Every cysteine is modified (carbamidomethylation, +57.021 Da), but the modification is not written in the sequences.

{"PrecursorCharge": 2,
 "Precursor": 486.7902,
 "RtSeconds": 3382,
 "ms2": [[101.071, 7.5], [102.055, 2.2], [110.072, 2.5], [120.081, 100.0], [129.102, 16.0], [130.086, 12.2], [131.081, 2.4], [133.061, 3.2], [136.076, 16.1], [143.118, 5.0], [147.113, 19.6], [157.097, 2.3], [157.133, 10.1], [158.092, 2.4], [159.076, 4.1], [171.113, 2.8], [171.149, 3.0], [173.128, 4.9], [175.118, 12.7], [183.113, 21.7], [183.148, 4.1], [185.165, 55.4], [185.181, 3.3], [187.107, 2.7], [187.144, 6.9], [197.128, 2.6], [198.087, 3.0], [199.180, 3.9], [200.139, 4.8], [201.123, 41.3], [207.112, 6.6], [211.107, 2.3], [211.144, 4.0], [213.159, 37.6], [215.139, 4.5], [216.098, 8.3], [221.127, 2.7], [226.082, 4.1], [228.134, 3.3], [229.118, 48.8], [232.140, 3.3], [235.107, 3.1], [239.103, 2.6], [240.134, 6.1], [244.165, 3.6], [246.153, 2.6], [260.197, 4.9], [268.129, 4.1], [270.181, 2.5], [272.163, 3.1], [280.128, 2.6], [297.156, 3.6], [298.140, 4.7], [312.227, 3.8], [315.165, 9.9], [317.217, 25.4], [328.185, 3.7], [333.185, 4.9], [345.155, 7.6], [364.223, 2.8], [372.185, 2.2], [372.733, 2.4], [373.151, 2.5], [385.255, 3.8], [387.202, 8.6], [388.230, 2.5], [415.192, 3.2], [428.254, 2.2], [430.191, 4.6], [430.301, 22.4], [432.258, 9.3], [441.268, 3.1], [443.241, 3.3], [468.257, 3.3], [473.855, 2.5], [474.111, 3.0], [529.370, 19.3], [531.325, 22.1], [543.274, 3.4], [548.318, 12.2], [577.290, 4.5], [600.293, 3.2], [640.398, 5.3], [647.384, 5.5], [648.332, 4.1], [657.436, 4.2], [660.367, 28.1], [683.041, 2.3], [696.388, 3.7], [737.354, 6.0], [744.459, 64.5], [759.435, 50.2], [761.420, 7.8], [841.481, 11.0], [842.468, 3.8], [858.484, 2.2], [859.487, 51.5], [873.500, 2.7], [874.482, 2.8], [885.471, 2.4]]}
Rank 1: LDSQVIGLK
Estimated confidence: high, 99%
Next best: none found
Mods: none
Elemental formula: C43H77N11O14
Monoisotopic mass: 971.5651 Da
Intensity explained: 38%
Cleavages seen: 7 of 8
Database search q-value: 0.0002
Protein's organism: Marchantia polymorpha
Observed mass: 971.566 Da
Peak labels: y1 at 147.11, y2 at 260.20, y3 at 317.22, y4 at 430.30, y5 at 529.37, y7 at 744.46, y7++ at 372.73, y8 at 859.49, b2 at 229.12, b5 at 543.27, y1-H2O at 129.10, y1-NH3 at 130.09, y6-NH3 at 640.40, y7-NH3++ at 364.22, y8-H2O at 841.48, b2-H2O at 211.11, b3-H2O at 298.14, a2 at 201.12, int(VIG) at 270.18, int(SQV-H2O) at 297.16, int(SQV) at 315.17, int(DSQV) at 430.19, immonium Q at 101.07

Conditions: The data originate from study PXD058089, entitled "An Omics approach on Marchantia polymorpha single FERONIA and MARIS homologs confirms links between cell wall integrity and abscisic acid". The biological material was derived from Marchantia polymorpha. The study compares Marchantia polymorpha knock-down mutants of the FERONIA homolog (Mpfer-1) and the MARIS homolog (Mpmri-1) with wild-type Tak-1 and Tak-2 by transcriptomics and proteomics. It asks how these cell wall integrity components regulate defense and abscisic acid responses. Sample details: run type: fraction series; material: thallus with rhizoids; pooled conditions: Tak-1, Tak-2, Mpfer-1, Mpmri-1; extract: strong cation exchange fractionation; fraction: SCX fraction 6. For digestion, trypsin was used. Instrument = Q Exactive Plus; fragmentation = HCD.